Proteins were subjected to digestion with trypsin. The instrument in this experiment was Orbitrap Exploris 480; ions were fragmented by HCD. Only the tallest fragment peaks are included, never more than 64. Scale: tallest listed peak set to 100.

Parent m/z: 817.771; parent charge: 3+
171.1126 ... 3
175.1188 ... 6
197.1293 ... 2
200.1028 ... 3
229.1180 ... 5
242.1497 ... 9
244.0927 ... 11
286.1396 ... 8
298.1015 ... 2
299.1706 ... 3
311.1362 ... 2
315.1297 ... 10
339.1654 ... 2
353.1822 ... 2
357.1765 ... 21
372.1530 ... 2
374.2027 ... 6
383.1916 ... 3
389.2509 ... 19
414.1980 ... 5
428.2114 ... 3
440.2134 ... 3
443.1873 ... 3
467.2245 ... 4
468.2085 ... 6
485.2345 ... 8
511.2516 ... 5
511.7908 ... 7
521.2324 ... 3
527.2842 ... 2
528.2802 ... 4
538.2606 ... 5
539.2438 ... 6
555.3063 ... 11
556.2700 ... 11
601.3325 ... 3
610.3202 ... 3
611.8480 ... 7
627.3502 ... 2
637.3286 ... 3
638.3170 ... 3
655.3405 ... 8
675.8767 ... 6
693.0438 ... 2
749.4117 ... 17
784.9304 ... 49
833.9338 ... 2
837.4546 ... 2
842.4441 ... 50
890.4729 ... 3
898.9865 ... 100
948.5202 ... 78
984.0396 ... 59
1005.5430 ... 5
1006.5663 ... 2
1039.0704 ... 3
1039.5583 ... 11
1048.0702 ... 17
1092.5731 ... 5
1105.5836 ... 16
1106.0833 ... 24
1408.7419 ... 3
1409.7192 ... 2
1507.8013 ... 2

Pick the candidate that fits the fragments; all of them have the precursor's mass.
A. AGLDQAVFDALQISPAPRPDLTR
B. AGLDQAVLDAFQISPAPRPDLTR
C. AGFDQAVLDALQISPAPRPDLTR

B, i.e. AGLDQAVLDAFQISPAPRPDLTR. The counts of b and y ions that match are 17 for A, 20 for B and 7 for C.

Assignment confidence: very strong, 99%
Fragment assignments:
171.1126: GL internal
175.1188: y1
200.1028: QA internal
229.1180: LD internal
242.1497: b3
244.0927: DQ internal
286.1396: GLD internal
299.1706: QAV internal
315.1297: DQA internal
339.1654: b4-H2O
353.1822: SPAP internal
357.1765: b4
389.2509: y3
414.1980: GLDQ internal
428.2114: LDQA internal
467.2245: b5-H2O
468.2085: b5-NH3
485.2345: b5
511.7908: y9²⁺
528.2802: a6
538.2606: b6-H2O
539.2438: b6-NH3
555.3063: y10²⁺
556.2700: b6
601.3325: y5
611.8480: y11²⁺
627.3502: a7
637.3286: b7-H2O
638.3170: b7-NH3
655.3405: b7
675.8767: y12²⁺
749.4117: y13²⁺
784.9304: y14²⁺
833.9338: y15-NH3²⁺
837.4546: y7-NH3
842.4441: y15²⁺
890.4729: y16-NH3²⁺
898.9865: y16²⁺
948.5202: y17²⁺
984.0396: y18²⁺
1005.5430: y9-NH3
1039.0704: y19-H2O²⁺
1039.5583: y19-NH3²⁺
1048.0702: y19²⁺
1092.5731: y10-NH3
1105.5836: y20²⁺
1106.0833: y20²⁺+i